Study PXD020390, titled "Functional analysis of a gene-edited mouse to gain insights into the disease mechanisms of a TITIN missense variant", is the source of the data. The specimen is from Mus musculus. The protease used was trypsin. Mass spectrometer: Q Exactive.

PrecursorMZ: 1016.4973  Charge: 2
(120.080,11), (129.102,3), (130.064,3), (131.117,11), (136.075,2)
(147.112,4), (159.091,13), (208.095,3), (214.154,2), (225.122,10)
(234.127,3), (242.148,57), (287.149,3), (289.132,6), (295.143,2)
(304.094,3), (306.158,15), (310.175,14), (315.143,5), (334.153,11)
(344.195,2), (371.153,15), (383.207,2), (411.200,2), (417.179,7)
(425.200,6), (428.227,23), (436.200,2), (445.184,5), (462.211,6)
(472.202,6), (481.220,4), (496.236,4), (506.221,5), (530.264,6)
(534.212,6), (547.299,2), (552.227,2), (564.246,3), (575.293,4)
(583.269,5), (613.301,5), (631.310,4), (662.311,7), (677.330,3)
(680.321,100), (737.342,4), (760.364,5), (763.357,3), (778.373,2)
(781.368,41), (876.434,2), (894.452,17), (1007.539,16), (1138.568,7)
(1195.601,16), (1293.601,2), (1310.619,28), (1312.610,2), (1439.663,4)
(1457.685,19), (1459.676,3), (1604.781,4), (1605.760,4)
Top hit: IQWFFN(deam)GMLLTPSADYK
Probability: 99%
Also possible: n/a
Elemental formula: C97H138N20O26S | Calculated monoisotopic mass: 2030.9812 Da | Explained intensity: 82% | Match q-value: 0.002 | Protein match: Titin (Ttn, A2ASS6) | Species: Mus musculus
Peak annotations:
120.080  F immonium
129.102  y1-H2O
136.075  Y immonium
147.112  y1
159.091  W immonium
214.154  a2
225.122  b2-NH3
242.148  b2
287.149  int. QW-CO
295.143  int. FF
304.094  int. N(deam)GM
306.158  int. WF-CO
310.175  y2
315.143  int. QW
334.153  int. WF
371.153  int. PSAD
411.200  b3-NH3
417.179  int. N(deam)GML
425.200  y3
428.227  b3
462.211  int. QWF
481.220  int. WFF
496.236  y4
547.299  a4
575.293  b4
583.269  y5
662.311  y6-H2O
680.321  y6
763.357  y7-H2O
781.368  y7
876.434  y8-H2O
894.452  y8
1007.539  y9
1138.568  y10
1195.601  y11
1293.601  y12-NH3
1310.619  y12
1457.685  y13